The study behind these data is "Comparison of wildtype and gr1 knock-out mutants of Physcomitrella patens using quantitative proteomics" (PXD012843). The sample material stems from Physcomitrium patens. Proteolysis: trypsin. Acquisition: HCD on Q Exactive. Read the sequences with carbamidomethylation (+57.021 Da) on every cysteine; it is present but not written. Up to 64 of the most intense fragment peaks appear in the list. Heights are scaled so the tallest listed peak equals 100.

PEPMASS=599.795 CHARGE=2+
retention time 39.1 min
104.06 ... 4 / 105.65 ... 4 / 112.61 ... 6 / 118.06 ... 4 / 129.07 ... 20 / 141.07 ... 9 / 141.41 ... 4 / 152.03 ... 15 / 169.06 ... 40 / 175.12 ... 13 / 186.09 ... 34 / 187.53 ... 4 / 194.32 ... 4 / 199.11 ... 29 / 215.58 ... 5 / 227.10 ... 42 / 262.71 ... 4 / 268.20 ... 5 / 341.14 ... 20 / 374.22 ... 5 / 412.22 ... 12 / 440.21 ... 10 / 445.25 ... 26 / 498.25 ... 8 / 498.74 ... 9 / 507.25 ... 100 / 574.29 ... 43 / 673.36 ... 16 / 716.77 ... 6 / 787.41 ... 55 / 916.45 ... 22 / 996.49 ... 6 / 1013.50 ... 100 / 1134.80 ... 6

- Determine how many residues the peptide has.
  It contains 11 residues.

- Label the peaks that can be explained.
  y1: 175.12
y3: 374.22
y4: 445.25
y5: 574.29
y6: 673.36
y7: 787.41
y8: 916.45
y9: 1013.50
y9++: 507.25
b2: 186.09
y9-H2O++: 498.25
y9-NH3++: 498.74
b2-NH3: 169.06
int PE-CO: 199.11
int PE: 227.10
int PEN: 341.14
int PENV: 440.21

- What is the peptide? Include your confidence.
  GQPENVEAAQR (almost certain)

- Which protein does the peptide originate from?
  Fructose-bisphosphate aldolase (LOC112274252, A0A2K1IRE6), residues 346 to 356.